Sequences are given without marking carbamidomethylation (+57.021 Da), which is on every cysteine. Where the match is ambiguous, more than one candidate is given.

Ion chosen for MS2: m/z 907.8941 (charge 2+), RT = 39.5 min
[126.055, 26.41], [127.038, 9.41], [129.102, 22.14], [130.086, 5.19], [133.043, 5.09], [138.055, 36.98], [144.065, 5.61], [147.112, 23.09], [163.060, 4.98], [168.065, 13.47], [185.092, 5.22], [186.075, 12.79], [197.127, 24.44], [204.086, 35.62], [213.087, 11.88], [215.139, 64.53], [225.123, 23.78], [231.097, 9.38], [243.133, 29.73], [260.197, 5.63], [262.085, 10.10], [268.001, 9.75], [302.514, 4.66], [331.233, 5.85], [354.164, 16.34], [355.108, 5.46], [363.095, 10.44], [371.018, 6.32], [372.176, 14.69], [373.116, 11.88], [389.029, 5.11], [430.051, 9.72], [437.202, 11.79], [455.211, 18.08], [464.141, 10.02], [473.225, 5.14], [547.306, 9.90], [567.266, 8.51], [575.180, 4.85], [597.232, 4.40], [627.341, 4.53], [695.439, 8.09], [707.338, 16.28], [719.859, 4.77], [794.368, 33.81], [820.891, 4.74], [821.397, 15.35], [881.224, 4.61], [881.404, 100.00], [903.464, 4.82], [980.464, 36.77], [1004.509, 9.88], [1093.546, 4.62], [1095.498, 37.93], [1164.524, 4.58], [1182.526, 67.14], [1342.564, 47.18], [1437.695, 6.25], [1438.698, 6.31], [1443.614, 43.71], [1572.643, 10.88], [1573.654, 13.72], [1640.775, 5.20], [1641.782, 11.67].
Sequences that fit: {"EIETCSDVSSCSEALK": "99%"}
Monoisotopic mass: 1813.7710 Da
Precursor error: +1.5 ppm
Share of listed intensity explained: 67%
From protein: Uncharacterized protein (100122902, A0A7M7G5S8)
Measured neutral mass: 1813.774 Da
Order not fixed by the main ion series: E1-I2, S12-E13
Peak assignments: [(881.404, "y8"), (1182.526, "y11"), (215.139, "a2"), (1342.564, "y12"), (1443.614, "y13"), (1095.498, "y10"), (980.464, "y9"), (794.368, "y7"), (243.133, "b2"), (225.123, "b2-H2O"), (147.112, "y1"), (129.102, "y1-H2O"), (455.211, "b4-H2O"), (354.164, "b3-H2O"), (707.338, "y6"), (372.176, "b3"), (1573.654, "y14 M+1"), (213.087, "int. ET-H2O"), (1572.643, "y14"), (363.095, "int. CSD"), (262.085, "int. TC"), (464.141, "int. TCSD"), (547.306, "y5"), (231.097, "int. ET"), (331.233, "y3"), (260.197, "y2"), (130.086, "y1-NH3"), (473.225, "b4"), (133.043, "immonium C(cam)"), (1164.524, "y11-H2O")]

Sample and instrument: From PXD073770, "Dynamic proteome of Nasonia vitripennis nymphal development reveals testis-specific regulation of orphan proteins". Sampled organism(s): Nasonia vitripennis. Digest: trypsin. Spectra were acquired on Q Exactive HF.